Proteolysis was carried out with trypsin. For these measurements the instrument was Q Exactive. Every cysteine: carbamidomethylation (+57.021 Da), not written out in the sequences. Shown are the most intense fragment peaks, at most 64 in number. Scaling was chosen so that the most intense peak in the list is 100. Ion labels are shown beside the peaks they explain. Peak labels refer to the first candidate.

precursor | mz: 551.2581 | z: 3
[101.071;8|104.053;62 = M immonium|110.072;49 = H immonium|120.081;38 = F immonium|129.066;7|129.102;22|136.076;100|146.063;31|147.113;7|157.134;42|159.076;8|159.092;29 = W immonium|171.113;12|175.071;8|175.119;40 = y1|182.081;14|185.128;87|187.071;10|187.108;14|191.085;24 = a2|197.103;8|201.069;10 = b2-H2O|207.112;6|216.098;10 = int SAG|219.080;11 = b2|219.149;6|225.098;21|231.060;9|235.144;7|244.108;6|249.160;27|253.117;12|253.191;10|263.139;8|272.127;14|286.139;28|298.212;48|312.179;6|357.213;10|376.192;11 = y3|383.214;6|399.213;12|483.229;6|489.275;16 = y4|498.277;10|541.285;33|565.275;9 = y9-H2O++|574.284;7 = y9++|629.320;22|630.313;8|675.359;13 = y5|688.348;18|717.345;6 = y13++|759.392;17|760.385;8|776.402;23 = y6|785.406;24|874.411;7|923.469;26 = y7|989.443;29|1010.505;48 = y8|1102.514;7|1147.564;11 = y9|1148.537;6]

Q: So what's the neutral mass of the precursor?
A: 1650.752 Da. Working: subtract the proton mass 1.00728 from the m/z, then multiply by 3.

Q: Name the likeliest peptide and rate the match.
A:
#1 MSAGASHSFTWLNSR: 0.99

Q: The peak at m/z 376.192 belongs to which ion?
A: At m/z 376.192 the ion is y3, which denotes the last 3 residues (NSR), charge 1+.

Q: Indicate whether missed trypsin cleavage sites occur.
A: No missed cleavages.

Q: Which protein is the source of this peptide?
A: MOB-2A (mob-2a, V5IQ02), residues 159 to 173.